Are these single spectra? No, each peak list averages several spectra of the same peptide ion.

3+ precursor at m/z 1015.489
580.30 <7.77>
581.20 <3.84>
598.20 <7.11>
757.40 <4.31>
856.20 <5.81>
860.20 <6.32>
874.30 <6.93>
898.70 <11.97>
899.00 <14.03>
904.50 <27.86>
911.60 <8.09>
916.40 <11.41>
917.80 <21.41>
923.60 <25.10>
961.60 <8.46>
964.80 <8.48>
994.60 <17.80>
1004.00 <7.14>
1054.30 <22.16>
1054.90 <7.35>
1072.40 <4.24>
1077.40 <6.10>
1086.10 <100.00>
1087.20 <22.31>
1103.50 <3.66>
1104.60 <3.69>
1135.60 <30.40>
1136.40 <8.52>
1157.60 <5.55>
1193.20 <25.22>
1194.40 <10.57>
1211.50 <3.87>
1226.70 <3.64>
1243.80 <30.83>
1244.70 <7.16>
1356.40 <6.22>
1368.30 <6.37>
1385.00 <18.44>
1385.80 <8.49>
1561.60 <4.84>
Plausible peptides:
1) YIGPQTDVPAGDIGVTGFVVM(+15.99)HMFGEYK | leaning
2) YIGPQTDVPAGDIGVTGFVVMHM(+15.99)FGEYK | doubtful
The doubt is over which residue is modified.
Protein: NADP-specific glutamate dehydrogenase (gdh1, P78804)
Protein positions: 142-169
Ion assignments, taking the likeliest candidate:
* 874.30 = b8
* 898.70 = y25-H2O(3+)
* 904.50 = y25(3+)
* 911.60 = y7
* 916.40 = y16(2+)
* 923.60 = y26(3+)
* 964.80 = y17-H2O(2+) or y17-NH3(2+)
* 1086.10 = y20(2+)
* 1135.60 = y21(2+)
* 1157.60 = y9
* 1243.80 = y23(2+)
* 1356.40 = y25(2+)
* 1368.30 = b26(2+)
* 1385.00 = y26(2+)
* 1561.60 = y13

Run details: The material is from Schizosaccharomyces pombe. Fragmentation: CID. MS2 resolution: low (0.5 m/z tolerance).